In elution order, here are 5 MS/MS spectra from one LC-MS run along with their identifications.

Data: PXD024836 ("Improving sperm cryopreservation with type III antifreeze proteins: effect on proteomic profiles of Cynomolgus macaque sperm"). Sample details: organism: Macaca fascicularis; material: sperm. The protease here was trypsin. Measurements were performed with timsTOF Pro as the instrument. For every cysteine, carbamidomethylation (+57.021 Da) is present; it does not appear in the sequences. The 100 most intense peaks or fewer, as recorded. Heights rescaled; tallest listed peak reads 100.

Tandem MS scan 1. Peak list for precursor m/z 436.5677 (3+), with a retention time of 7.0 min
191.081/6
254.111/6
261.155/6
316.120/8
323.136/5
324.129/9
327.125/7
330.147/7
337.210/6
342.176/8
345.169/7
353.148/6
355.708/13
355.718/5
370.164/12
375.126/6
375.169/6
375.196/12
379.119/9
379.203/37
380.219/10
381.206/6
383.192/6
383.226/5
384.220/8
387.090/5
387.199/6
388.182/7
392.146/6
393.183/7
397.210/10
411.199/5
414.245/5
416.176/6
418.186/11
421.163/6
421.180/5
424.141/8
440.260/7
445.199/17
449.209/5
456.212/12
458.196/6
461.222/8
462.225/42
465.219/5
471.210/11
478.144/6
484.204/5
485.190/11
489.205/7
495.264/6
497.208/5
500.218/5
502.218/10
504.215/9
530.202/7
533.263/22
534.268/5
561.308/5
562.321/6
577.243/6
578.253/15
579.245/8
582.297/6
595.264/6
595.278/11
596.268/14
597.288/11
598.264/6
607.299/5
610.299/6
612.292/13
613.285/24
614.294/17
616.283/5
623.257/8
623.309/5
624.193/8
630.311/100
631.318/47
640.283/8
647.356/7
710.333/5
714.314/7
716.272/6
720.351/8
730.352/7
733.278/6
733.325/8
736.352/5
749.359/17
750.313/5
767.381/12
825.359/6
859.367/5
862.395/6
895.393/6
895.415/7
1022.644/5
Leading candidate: VSILQHPASNNK [very strong, 99%]
Precursor mass error: -13.8 ppm
Bond coverage: 8 of 11
Marked peaks:
ion	m/z
y2	261.155
y3	375.196
y4	462.225
y5	533.263
y6	630.311
y7	767.381
y8	895.415
y10(2+)	561.308
y4-NH3	445.199
y6-NH3	613.285
y7-H2O	749.359
internal-SNN	316.120
internal-HPAS	393.183
y5 13C	534.268
y6-NH3 13C	614.294
y6 13C	631.318

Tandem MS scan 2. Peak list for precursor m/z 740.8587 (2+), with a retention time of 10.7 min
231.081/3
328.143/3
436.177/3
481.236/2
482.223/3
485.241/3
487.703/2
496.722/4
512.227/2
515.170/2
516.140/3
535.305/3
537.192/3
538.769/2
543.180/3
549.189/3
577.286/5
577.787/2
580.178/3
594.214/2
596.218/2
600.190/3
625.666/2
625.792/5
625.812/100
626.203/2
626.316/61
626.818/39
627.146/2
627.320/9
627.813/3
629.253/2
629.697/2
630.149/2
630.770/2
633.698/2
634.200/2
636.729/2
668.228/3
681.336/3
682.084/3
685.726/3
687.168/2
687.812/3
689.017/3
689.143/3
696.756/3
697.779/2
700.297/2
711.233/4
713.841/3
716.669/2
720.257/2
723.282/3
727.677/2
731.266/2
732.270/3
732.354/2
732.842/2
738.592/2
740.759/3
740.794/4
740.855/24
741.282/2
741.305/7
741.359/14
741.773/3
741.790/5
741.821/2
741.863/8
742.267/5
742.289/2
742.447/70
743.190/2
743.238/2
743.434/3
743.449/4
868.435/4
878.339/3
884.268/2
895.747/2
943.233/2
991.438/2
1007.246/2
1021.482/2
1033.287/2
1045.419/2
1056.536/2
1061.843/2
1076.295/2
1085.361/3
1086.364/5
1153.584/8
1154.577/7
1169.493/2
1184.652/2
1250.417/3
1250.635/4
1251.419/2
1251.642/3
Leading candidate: TEPPSTNHEDILK [strong, 90%]
Precursor mass error: -11.9 ppm
Bond coverage: 5 of 12
Marked peaks:
ion	m/z
y7	868.435
y8(2+)	485.241
y9	1056.536
y10	1153.584
y10(2+)	577.286
y11	1250.635
y11(2+)	625.812
b3	328.143
b5	512.227
y12-H2O(2+)	681.336
precursor-NH3(2+)	732.354
y10(2+) 13C	577.787
y11(2+) 13C	626.316
y11(2+) 13C2	626.818
y11(2+) 13C3	627.320
y11 13C	1251.642

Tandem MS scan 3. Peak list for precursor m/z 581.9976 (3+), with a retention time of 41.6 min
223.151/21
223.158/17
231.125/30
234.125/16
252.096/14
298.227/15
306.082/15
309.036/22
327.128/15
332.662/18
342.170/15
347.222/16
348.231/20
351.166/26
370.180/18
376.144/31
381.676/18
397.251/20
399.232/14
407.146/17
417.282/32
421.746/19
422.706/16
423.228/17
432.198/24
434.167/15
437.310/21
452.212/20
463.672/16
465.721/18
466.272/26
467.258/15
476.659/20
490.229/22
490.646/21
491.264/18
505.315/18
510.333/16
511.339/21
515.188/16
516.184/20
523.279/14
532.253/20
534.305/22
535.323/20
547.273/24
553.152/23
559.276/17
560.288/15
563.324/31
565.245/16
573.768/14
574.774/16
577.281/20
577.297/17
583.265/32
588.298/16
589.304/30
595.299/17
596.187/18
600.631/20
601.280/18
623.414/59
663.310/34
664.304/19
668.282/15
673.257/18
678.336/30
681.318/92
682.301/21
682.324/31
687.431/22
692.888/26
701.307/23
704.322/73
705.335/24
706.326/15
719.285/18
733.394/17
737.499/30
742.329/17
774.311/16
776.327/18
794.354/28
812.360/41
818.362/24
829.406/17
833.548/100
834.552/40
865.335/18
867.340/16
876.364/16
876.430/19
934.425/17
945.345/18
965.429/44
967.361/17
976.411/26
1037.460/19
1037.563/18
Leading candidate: TQVHQSMVPLLLHLK [strong, 90%]
Precursor mass error: -8.9 ppm
Bond coverage: 6 of 14
Marked peaks:
ion	m/z
y3	397.251
y4	510.333
y5	623.414
y7	833.548
y7(2+)	417.282
b6	681.318
b7	812.360
b6-H2O	663.310
b7-H2O	794.354
b6 13C	682.324
y7 13C	834.552

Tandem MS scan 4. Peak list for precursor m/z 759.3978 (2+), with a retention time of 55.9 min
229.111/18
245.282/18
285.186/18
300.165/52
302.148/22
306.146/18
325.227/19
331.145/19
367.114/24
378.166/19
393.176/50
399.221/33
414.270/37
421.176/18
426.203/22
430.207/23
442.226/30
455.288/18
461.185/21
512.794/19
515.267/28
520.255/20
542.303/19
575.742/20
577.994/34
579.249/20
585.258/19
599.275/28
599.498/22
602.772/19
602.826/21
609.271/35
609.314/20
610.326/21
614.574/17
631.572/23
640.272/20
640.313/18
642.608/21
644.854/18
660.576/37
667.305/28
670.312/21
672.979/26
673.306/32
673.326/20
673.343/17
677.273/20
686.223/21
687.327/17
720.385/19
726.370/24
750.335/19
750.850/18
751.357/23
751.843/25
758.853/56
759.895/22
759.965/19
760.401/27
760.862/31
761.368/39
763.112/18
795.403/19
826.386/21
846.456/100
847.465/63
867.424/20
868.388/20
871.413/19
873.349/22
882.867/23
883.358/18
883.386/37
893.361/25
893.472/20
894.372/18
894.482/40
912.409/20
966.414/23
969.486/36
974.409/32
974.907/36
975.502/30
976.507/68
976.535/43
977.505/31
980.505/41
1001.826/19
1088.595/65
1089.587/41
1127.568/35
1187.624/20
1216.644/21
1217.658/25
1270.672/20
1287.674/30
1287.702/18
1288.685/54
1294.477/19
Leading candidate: VMAGALEGDIFIGPK [strong, 90%]
Precursor mass error: -9.8 ppm
Bond coverage: 6 of 14
Marked peaks:
ion	m/z
y4	414.270
y8	846.456
y9	975.502
y10	1088.595
y12	1216.644
y13	1287.702
b3	302.148
b5	430.207
y13-NH3	1270.672
b9-H2O	826.386
y8 13C	847.465

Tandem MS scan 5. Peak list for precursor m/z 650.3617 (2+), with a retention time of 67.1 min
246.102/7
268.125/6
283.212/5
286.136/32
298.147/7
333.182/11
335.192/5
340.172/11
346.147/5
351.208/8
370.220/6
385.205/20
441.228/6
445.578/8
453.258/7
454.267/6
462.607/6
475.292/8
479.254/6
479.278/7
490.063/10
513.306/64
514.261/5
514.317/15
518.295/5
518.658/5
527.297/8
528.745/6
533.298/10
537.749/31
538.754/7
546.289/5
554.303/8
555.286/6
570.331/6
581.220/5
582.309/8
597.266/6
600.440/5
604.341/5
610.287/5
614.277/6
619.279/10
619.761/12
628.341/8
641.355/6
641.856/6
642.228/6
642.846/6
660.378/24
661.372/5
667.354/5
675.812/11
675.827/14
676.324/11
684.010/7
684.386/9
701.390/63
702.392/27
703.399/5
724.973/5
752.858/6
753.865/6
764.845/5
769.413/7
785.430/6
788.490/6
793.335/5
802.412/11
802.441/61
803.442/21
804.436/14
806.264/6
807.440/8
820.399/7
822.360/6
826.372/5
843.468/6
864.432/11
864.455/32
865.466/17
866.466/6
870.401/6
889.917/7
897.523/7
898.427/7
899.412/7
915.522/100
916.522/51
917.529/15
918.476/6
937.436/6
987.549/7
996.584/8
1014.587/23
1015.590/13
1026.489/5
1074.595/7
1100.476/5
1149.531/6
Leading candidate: DGLVLTPASLWK [very strong, 99%]
Precursor mass error: -11.2 ppm
Bond coverage: 6 of 11
Marked peaks:
ion	m/z
y4	533.298
y5	604.341
y6	701.390
y7	802.441
y8	915.522
y9	1014.587
b3	286.136
b4	385.205
y8-H2O	897.523
y9-H2O	996.584
b3-H2O	268.125
precursor-H2O(2+)	641.355
internal-PASLW	555.286
precursor-H2O(2+) 13C	641.856
y6 13C	702.392
y6 13C2	703.399
y7 13C	803.442
y8 13C	916.522
y8 13C2	917.529
y9 13C	1015.590
Probably mixed in: HDLFTPEPHYIPGYAGFFPQLR (4+, m/z 651.32): y4 513.306, y5 660.378, y6 807.440, b8 937.436